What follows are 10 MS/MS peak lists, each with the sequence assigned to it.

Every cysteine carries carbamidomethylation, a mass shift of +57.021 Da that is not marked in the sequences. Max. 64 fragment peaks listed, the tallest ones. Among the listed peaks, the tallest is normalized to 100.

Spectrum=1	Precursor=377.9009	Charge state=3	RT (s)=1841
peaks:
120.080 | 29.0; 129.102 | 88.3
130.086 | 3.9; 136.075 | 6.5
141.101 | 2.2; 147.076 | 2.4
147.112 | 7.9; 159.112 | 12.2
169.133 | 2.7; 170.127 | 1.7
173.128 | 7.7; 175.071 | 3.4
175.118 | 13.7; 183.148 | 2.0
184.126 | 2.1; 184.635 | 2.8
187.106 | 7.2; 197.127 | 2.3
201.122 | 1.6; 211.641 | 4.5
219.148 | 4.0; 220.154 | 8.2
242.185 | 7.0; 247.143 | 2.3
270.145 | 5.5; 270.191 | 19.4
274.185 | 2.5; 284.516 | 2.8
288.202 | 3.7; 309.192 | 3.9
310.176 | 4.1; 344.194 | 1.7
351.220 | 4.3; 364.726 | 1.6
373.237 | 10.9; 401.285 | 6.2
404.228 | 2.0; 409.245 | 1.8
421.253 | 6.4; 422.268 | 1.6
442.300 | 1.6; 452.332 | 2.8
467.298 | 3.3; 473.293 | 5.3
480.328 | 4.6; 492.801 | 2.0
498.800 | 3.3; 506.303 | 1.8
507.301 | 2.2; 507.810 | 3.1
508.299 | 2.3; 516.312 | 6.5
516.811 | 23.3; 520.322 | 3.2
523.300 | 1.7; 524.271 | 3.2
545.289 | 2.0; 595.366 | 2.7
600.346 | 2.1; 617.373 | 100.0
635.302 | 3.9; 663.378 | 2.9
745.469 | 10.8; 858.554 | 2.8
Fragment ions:
617.373  y5
120.080  imm F
516.811  y9(2+)
175.118  y1
159.112  a2
373.237  y6(2+)
745.469  y6
173.128  internal SL-CO
187.106  b2
242.185  internal LK
421.253  y3
473.293  y8(2+)
219.148  internal VF-CO
309.192  y5(2+)
175.071  internal SS
520.322  y4
507.810  y9-H2O(2+)
858.554  y7
169.133  internal PV-CO
274.185  y2
147.076  internal SS-CO
197.127  internal PV
508.299  y9-NH3(2+)
247.143  internal VF
600.346  y5-NH3
404.228  y3-NH3
344.194  internal PVF
201.122  internal SL
364.726  y6-NH3(2+)
Plausible peptides:
  VSSLKPVFVR (confidence 0.99)
Modifications: none; Theoretical neutral mass: 1130.6812 Da; Protein match: Acetyl-CoA C-acetyltransferase (CELE_T02G5.7, Q22101); Location: 227-236; Residues the ladder does not order: none

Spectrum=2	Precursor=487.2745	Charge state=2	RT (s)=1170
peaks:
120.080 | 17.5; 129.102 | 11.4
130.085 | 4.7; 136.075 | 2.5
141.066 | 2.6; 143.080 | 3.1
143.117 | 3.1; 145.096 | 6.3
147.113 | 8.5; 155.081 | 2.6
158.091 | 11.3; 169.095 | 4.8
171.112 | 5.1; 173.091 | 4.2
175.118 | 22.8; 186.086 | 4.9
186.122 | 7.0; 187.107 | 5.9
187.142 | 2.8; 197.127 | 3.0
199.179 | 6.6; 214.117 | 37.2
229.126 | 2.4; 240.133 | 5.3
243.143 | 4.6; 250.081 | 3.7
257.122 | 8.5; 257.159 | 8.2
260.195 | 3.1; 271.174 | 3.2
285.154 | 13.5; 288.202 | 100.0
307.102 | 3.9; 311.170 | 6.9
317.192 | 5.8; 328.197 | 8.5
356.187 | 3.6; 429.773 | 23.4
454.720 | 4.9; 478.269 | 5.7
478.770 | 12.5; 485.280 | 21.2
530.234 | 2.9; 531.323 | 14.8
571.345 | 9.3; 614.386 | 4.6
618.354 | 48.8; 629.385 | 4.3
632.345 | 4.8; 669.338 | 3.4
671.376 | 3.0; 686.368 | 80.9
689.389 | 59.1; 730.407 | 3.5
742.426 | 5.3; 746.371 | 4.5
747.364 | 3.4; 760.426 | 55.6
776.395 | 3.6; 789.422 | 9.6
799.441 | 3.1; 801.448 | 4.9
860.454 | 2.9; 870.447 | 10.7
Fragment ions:
689.389  y7
760.426  y8
618.354  y6
214.117  b3
175.118  y1
531.323  y5
285.154  b4
158.091  y1-NH3
328.197  a5
257.159  y5-H2O(2+)
186.122  a3
317.192  y3
478.269  precursor-H2O(2+)
171.112  internal VA
356.187  b5
143.117  internal VA-CO
143.080  internal AA
671.376  y7-H2O
229.126  y2-NH3
Plausible peptides:
  GGVAASTLAAR (confidence 0.99)
Modifications: none; Theoretical neutral mass: 972.5352 Da; Protein match: Prion-like-(Q/N-rich)-domain-bearing protein (pqn-53, Q21793); Location: 133-143; Residues the ladder does not order: G1-V3, T7-L8

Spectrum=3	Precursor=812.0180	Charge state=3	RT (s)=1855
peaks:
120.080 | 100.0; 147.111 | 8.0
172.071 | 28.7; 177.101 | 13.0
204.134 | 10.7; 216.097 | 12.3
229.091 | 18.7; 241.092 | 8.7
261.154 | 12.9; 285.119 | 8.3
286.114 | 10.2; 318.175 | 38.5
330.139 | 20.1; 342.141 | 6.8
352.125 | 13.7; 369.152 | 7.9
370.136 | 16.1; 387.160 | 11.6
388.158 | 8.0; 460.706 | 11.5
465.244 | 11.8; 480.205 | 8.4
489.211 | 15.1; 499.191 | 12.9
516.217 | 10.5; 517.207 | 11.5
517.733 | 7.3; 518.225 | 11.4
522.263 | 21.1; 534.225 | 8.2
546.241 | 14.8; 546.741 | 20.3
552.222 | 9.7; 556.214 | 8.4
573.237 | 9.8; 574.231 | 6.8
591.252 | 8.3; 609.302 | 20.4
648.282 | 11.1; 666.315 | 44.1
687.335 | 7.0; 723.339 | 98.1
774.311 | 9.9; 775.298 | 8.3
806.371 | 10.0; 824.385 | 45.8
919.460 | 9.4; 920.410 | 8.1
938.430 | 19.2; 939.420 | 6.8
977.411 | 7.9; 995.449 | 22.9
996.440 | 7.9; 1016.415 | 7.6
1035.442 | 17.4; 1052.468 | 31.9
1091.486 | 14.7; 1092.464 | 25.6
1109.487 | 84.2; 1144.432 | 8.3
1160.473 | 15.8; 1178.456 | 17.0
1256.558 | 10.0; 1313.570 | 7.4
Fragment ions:
120.080  imm F
723.339  y9
1109.487  y14
824.385  y10
666.315  y8
318.175  y4
1052.468  y13
172.071  b2
1092.464  y14-NH3
995.449  y12
522.263  y6
609.302  y7
546.741  y14-NH3(2+)
330.139  b4
938.430  y11
229.091  b3
1035.442  y13-NH3
370.136  b5-NH3
1160.473  b15-H2O
546.241  y14-H2O(2+)
1091.486  y14-H2O
261.154  y3
216.097  internal NT
465.244  y5
387.160  b5
517.207  b6-NH3
460.706  y11-H2O(2+)
518.225  y13-NH3(2+)
204.134  y2
516.217  b6-H2O
286.114  internal GGGN
1256.558  y15
806.371  y10-H2O
573.237  b7-H2O
591.252  b7
534.225  b6
920.410  y11-H2O
147.111  y1
977.411  b12
369.152  b5-H2O
1016.415  b13-H2O
1313.570  y16
517.733  y13-H2O(2+)
Plausible peptides:
  NGGTGFGGGNTGGSGFGGGNTGGSGFGGGK (confidence 0.99)
Modifications: none; Theoretical neutral mass: 2433.0330 Da; Protein match: ATP-dependent RNA helicase glh-1 (glh-1, P34689); Location: 39-68; Residues the ladder does not order: N1-G2, G8-G12, G13-S14

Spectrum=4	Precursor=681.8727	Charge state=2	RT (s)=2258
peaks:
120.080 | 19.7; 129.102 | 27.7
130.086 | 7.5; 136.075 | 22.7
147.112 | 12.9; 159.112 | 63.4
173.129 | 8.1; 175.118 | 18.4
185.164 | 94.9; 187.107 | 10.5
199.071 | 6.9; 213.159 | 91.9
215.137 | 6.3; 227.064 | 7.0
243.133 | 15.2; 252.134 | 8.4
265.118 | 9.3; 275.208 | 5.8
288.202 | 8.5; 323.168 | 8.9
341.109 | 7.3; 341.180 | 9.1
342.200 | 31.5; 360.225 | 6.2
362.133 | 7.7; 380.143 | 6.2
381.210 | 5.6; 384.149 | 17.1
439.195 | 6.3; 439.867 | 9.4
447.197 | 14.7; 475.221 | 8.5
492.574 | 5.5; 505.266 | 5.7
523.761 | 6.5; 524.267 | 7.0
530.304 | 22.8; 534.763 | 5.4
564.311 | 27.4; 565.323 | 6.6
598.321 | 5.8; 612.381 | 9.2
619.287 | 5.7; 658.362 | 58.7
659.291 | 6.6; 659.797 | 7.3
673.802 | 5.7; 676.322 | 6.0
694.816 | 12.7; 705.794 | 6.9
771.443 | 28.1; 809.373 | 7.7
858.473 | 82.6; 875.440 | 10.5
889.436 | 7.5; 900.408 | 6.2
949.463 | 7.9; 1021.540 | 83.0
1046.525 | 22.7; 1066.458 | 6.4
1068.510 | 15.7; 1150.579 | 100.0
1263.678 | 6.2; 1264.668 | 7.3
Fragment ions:
1150.579  y9
185.164  a2
213.159  b2
1021.540  y8
858.473  y7
658.362  y5
342.200  b3
771.443  y6
530.304  y4
136.075  imm Y
175.118  y1
243.133  internal LE
288.202  y2
362.133  internal EYS-H2O
215.137  internal LE-CO
380.143  internal EYS
1263.678  y10
505.266  b4
Plausible peptides:
  VLEYSIQNQLR (confidence 0.99)
Modifications: none; Theoretical neutral mass: 1361.7303 Da; Protein match: Protein FAM91A1 (CELE_F33H2.2, O62219); Location: 35-45; Residues the ladder does not order: N8-Q9

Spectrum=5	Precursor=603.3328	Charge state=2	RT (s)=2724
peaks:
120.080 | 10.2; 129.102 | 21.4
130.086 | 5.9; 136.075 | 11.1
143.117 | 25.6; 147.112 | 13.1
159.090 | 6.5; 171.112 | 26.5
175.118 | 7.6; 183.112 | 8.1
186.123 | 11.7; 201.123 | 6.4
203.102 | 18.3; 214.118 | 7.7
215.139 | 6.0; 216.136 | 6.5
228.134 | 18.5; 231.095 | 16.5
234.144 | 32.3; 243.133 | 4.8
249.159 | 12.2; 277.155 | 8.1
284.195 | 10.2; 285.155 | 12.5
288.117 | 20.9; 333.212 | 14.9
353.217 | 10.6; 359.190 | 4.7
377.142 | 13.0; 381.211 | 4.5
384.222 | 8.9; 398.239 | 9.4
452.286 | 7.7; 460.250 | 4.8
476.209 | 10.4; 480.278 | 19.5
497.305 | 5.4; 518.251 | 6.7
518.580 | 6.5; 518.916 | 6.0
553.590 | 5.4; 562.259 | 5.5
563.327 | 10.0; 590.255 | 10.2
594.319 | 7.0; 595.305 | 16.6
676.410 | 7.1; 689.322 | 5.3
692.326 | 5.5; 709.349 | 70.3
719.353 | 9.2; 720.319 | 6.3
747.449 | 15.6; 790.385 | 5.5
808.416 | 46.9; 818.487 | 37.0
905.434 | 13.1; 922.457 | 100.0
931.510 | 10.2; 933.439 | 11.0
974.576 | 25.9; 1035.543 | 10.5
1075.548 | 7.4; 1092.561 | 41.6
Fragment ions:
922.457  y8
709.349  y6
808.416  y7
1092.561  y10
234.144  y2
171.112  b2
143.117  a2
129.102  y1-H2O
480.278  y4
228.134  internal IN
595.305  y5
333.212  y3
905.434  y8-NH3
147.112  y1
377.142  internal NDF
285.155  internal GIN
186.123  internal NV-CO
1035.543  y9
476.209  internal VNDF
120.080  imm F
284.195  b3
398.239  b4
384.222  internal GINV
214.118  internal NV
594.319  precursor-H2O(2+)
216.136  y2-H2O
130.086  y1-NH3
692.326  y6-NH3
497.305  b5
381.211  b4-NH3
Plausible peptides:
  LGINVNDFVSK (confidence 0.99)
Modifications: none; Theoretical neutral mass: 1204.6452 Da; Protein match: 3'-5' exonuclease domain-containing protein (CELE_Y57A10A.13, Q9NA69); Location: 684-694; Residues the ladder does not order: none

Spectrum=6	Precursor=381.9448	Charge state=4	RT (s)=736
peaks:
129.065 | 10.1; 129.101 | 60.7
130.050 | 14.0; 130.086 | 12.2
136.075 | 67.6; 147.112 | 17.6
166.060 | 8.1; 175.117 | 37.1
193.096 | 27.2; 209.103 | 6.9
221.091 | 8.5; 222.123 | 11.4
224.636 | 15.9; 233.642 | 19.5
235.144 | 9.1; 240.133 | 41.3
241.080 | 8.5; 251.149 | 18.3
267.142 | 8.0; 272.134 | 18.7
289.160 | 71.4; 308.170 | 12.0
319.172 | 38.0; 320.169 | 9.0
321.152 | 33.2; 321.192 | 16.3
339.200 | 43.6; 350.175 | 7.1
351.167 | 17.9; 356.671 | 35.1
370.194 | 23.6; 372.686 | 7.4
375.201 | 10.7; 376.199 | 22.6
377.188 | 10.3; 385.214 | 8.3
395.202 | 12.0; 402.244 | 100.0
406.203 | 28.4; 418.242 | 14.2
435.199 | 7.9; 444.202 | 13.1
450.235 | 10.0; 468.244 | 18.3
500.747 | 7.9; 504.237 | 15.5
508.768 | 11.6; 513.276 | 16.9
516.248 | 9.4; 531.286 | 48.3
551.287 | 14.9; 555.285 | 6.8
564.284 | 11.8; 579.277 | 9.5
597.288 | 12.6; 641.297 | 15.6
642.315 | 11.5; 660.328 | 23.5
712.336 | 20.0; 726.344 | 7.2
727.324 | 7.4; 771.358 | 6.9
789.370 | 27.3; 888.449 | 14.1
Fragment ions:
136.075  imm Y
129.101  y1-H2O
356.671  y7(2+)
321.152  y6(2+)
406.203  y8(2+)
712.336  y7
251.149  b2
147.112  y1
641.297  y6
504.237  y5
551.287  b6
130.086  y1-NH3
308.170  b3
395.202  b4
375.201  y4
377.188  b4-H2O
516.248  y10(2+)
267.142  b6-H2O(2+)
Plausible peptides:
  LHGSVGYVAHENGGK (confidence 0.99)
Modifications: none; Theoretical neutral mass: 1523.7481 Da; Protein match: Lupus La protein (ssb-1, O01806); Location: 253-267; Residues the ladder does not order: L1-H2, N12-G14

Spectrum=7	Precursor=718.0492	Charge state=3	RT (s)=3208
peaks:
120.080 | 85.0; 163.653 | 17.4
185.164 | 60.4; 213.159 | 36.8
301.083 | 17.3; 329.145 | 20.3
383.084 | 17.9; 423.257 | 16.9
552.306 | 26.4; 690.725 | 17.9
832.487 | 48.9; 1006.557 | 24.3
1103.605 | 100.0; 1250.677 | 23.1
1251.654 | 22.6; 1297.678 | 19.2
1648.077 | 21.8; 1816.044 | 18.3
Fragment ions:
1103.605  y10
120.080  imm F
185.164  a2
832.487  y7
213.159  b2
552.306  y10(2+)
1006.557  y9
1250.677  y11
329.145  internal EQA
423.257  y3
Plausible peptides:
  VIEQAITM(+15.99)FPSSPQALYLK (confidence 0.90)
Modifications: oxidation on M8; Theoretical neutral mass: 2151.1286 Da; Protein match: Tetratricopeptide repeat protein 7 N-terminal domain-containing protein (ttc-7, H2KYB6); Location: 830-848; Residues the ladder does not order: V1-I2, E3-M8, P13-L16, Y17-K19

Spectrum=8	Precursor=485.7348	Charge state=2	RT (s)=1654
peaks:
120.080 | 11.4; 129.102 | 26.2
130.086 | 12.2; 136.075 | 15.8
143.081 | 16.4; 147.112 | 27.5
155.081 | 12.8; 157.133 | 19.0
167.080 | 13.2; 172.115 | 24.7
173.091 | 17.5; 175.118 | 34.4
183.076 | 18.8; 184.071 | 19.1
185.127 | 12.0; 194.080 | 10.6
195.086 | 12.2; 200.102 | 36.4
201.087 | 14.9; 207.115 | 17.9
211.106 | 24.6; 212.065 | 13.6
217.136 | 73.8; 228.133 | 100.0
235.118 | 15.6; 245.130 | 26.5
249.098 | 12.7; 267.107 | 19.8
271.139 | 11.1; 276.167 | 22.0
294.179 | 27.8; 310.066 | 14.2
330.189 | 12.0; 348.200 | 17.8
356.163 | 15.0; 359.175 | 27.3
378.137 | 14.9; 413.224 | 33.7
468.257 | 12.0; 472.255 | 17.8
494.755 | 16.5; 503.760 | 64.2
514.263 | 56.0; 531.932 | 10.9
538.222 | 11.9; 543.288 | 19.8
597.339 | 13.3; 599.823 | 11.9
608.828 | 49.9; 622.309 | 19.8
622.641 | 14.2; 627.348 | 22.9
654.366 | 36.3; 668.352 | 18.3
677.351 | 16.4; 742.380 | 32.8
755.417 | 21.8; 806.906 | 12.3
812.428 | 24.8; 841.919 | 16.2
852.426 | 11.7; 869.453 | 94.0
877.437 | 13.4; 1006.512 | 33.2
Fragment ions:
514.263  y4
742.380  y6
294.179  y2
147.112  y1
129.102  y1-H2O
627.348  y5
276.167  y2-H2O
136.075  imm Y
212.065  b2-NH3
130.086  y1-NH3
120.080  imm F
Plausible peptides:
  NNDIGYFK (confidence 0.90)
Modifications: none; Theoretical neutral mass: 969.4556 Da; Protein match: Helicase ATP-binding domain-containing protein (drh-3, Q93413); Location: 46-53; Residues the ladder does not order: G5-Y6

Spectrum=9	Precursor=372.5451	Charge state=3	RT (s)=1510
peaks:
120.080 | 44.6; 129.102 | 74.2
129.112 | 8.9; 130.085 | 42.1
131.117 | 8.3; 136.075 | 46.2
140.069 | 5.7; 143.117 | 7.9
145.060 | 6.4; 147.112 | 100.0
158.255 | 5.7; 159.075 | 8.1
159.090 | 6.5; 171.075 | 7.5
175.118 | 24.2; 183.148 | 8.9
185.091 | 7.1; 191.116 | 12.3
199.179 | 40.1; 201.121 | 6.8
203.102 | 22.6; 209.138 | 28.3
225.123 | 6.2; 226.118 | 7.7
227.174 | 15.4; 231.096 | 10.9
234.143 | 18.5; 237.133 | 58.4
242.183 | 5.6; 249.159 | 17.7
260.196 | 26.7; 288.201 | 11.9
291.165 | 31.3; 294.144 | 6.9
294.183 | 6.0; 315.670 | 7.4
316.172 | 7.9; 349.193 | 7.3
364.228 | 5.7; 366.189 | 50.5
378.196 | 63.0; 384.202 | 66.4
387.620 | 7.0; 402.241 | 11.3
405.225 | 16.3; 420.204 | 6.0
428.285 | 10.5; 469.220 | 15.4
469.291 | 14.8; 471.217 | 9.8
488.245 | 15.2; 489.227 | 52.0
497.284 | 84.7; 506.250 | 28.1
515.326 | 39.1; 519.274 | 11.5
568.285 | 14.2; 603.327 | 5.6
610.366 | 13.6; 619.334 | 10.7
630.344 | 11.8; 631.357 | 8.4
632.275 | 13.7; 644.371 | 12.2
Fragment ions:
147.112  y1
497.284  b4
129.102  y1-H2O
384.202  b3
378.196  y4
237.133  b2
489.227  y5-NH3
366.189  b3-H2O
120.080  imm F
130.085  y1-NH3
199.179  internal IL-CO
291.165  y3
209.138  a2
506.250  y5
234.143  y2
227.174  internal IL
488.245  y5-H2O
469.291  a4
610.366  b5
619.334  y6
145.060  internal SG
Plausible peptides:
  HVFILQSGSK (confidence 0.99)
Modifications: none; Theoretical neutral mass: 1114.6135 Da; Protein match: Ribose-phosphate pyrophosphokinase N-terminal domain-containing protein (CELE_W04G3.5, Q23166); Location: 59-68; Residues the ladder does not order: H1-V2

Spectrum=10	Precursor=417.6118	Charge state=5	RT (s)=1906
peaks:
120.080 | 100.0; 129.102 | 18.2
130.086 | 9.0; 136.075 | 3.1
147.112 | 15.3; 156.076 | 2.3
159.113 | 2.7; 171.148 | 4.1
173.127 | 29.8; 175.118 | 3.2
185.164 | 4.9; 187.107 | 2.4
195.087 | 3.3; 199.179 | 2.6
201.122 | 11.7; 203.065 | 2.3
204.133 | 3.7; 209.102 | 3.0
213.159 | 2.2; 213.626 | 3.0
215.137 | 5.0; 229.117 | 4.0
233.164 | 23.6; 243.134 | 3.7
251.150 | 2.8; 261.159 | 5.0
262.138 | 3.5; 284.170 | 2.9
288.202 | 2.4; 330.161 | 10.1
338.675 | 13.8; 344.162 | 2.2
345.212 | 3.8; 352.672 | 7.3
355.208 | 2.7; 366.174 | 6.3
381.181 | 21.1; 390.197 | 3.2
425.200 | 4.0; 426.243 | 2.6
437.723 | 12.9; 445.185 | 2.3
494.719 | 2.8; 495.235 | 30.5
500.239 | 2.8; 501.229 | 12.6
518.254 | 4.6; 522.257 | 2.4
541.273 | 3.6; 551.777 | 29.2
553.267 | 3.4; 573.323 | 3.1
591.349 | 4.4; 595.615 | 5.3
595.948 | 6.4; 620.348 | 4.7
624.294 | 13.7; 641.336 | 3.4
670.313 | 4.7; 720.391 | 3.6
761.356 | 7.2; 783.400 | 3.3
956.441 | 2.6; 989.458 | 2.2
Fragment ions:
173.127  a2
129.102  y1-H2O
147.112  y1
201.122  b2
130.086  y1-NH3
595.948  y15(3+) isotope
595.615  y15(3+)
670.313  y6
541.273  y5
262.138  y5-H2O(2+)
783.400  y7
136.075  imm Y
213.626  y4(2+)
284.170  y2
355.208  y3
426.243  y4
Plausible peptides:
  TVVSDEKYHELLEDAAHK (confidence 0.99)
Modifications: none; Theoretical neutral mass: 2083.0222 Da; Protein match: Clustered mitochondria protein homolog (clu-1, P34466); Location: 509-526; Residues the ladder does not order: T1-V2, S4-L11

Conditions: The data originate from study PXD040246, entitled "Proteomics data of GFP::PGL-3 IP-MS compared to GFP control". The material is from Caenorhabditis elegans. Sample conditions: material: embryos; treatment: heat stress (26 °C); extract: GFP-Trap immunoprecipitation. Proteins were proteolysed with trypsin. Precursors were fragmented using HCD; instrument: Orbitrap Exploris 480.